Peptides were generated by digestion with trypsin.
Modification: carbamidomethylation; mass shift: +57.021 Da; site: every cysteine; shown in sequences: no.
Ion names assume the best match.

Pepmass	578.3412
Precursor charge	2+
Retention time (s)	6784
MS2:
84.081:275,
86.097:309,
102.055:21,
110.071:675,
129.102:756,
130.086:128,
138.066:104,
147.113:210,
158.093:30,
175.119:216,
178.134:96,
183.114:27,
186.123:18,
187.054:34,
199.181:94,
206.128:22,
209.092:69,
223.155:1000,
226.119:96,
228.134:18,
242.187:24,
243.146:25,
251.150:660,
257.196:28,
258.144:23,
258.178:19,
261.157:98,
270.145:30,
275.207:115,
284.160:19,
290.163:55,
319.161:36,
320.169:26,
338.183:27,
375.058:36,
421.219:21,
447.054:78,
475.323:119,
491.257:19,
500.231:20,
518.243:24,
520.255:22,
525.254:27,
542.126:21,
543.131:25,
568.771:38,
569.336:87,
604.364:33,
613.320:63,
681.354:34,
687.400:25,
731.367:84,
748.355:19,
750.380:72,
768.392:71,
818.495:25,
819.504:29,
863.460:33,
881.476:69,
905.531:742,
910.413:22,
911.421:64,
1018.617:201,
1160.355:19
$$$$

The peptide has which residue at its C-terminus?
That is lysine (K).

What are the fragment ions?
y1 +K (147.113), y2 +K (275.207), y4 +SL (475.323), y5 +E (604.364), y7 +TI (818.495), y8 +S (905.531), y9 +I (1018.617), b2 +HI (251.150), b3 +S (338.183), b6 +TIE (681.354), b7 +S (768.392), b8 +L (881.476), y1-H2O (129.102), y1-NH3 (130.086), y2-H2O (257.196), y2-NH3 (258.178), b3-H2O (320.169), b4-H2O (421.219), b7-H2O (750.380), b8-H2O (863.460), a2 (223.155), prec-H2O^2 (569.336), int(LK) (242.187), imm. K-NH3 (84.081), imm. L/I (86.097), imm. E (102.055), imm. H (110.071)

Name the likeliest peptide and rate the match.
HISTIESLKK
Match probability: 99%

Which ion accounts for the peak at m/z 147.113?
The identity of the m/z 147.113 peak is y1: the last residue (K), charge 1+.

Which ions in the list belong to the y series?
y1, y2, y4, y5, y7, y8 and y9.

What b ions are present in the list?
b2, b3, b6, b7 and b8.

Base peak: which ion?
Peak m/z 223.155 -> a2: the first 2 residues (HI), charge 1+, minus CO.